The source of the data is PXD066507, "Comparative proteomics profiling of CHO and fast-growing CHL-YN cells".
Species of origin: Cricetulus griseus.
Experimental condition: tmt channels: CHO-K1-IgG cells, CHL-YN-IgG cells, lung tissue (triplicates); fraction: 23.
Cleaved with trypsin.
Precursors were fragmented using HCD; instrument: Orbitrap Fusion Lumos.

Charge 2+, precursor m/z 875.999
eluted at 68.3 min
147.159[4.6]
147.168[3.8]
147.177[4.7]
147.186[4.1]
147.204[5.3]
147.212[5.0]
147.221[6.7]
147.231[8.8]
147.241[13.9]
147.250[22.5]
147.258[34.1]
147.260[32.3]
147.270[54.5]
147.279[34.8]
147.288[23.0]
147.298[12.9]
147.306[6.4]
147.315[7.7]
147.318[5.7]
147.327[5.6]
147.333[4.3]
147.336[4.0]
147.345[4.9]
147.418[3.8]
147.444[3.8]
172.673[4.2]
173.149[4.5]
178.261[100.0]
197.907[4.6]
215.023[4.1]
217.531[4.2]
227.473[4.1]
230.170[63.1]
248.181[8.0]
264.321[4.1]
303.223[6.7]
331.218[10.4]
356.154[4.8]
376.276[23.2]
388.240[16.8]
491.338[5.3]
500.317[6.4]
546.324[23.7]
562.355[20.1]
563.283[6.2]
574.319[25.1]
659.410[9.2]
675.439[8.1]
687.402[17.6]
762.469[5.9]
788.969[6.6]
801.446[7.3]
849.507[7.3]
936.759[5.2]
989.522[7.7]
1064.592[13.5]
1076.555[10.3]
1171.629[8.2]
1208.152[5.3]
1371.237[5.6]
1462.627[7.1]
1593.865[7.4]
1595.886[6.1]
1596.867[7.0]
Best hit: [TMT6plex]-TGWINTSSIWK[TMT6plex]
Reliability: very strong
Modifications: a TMT 6/10/11-plex tag on the N-terminus and a TMT 6/10/11-plex tag on K11
Calculated monoisotopic mass: 1749.9820 Da
Neutral mass: 1749.983 Da
Residues the ladder does not order: none
Annotated peaks:
147.159[4.6] = unassigned
147.168[3.8] = unassigned
147.177[4.7] = unassigned
147.186[4.1] = unassigned
147.204[5.3] = unassigned
147.212[5.0] = unassigned
147.221[6.7] = unassigned
147.231[8.8] = unassigned
147.241[13.9] = unassigned
147.250[22.5] = unassigned
147.258[34.1] = unassigned
147.260[32.3] = unassigned
147.270[54.5] = unassigned
147.279[34.8] = unassigned
147.288[23.0] = unassigned
147.298[12.9] = unassigned
147.306[6.4] = unassigned
147.315[7.7] = unassigned
147.318[5.7] = unassigned
147.327[5.6] = unassigned
147.333[4.3] = unassigned
147.336[4.0] = unassigned
147.345[4.9] = unassigned
147.418[3.8] = unassigned
147.444[3.8] = unassigned
172.673[4.2] = unassigned
173.149[4.5] = unassigned
178.261[100.0] = unassigned
197.907[4.6] = unassigned
215.023[4.1] = unassigned
217.531[4.2] = unassigned
227.473[4.1] = unassigned
230.170[63.1] = whole tag
248.181[8.0] = unassigned
264.321[4.1] = unassigned
303.223[6.7] = a1
331.218[10.4] = b1
356.154[4.8] = unassigned
376.276[23.2] = y1
388.240[16.8] = b2
491.338[5.3] = unassigned
500.317[6.4] = unassigned
546.324[23.7] = a3
562.355[20.1] = y2
563.283[6.2] = unassigned
574.319[25.1] = b3
659.410[9.2] = a4
675.439[8.1] = y3
687.402[17.6] = b4
762.469[5.9] = y4
788.969[6.6] = unassigned
801.446[7.3] = b5
849.507[7.3] = y5
936.759[5.2] = unassigned
989.522[7.7] = b7
1064.592[13.5] = y7
1076.555[10.3] = b8
1171.629[8.2] = b9-H2O
1208.152[5.3] = unassigned
1371.237[5.6] = unassigned
1462.627[7.1] = unassigned
1593.865[7.4] = unassigned
1595.886[6.1] = unassigned
1596.867[7.0] = unassigned